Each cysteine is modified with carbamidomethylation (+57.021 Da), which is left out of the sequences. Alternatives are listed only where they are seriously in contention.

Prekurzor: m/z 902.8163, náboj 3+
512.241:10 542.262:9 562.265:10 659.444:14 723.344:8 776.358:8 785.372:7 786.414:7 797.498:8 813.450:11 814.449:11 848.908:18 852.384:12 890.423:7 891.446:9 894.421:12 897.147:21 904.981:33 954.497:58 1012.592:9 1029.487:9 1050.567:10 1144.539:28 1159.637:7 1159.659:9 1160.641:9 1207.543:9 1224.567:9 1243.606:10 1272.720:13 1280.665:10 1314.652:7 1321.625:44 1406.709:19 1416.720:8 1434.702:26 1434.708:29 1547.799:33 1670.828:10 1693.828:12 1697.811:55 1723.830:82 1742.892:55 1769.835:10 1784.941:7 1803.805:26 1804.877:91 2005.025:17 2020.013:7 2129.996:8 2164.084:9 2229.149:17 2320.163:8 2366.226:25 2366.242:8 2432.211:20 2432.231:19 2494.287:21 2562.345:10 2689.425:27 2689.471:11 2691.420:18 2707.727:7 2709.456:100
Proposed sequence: VIQHEYDHIEGILFTDHLSALKK, probability 99%
Modified residues: none; Error: +3.5 ppm; Backbone bonds with an ion: 11 of 22; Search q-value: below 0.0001; Protein's organism: Chryseobacterium nematophagum; Order not shown by the fragments: V1-I2, Y6-G11, T15-H17, L18-L21
Identified fragments:
- 659.444: y6
- 897.147: precursor-NH3 3+
- 1012.592: y9
- 1050.567: y18 2+
- 1159.637: y10
- 1160.641: y10 13C
- 1272.720: y11
- 1280.665: b22 2+
- 1321.625: b11
- 1406.709: a12
- 1434.702: b12
- 1547.799: b13
- 2229.149: y19
- 2366.226: y20
- 2432.231: b21
- 2494.287: y21

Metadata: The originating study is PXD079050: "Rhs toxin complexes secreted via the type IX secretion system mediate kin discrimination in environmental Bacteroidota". Sample species: Chryseobacterium nematophagum. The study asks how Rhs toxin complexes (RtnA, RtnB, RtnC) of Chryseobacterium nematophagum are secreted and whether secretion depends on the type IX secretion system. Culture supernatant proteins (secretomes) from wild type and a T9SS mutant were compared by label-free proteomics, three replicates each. Conditions of this sample: material: culture supernatant (secreted proteins); genotype: wild type; time: overnight culture; extract: TCA precipitation. Digestion was done with trypsin. The peptides were measured on timsTOF HT.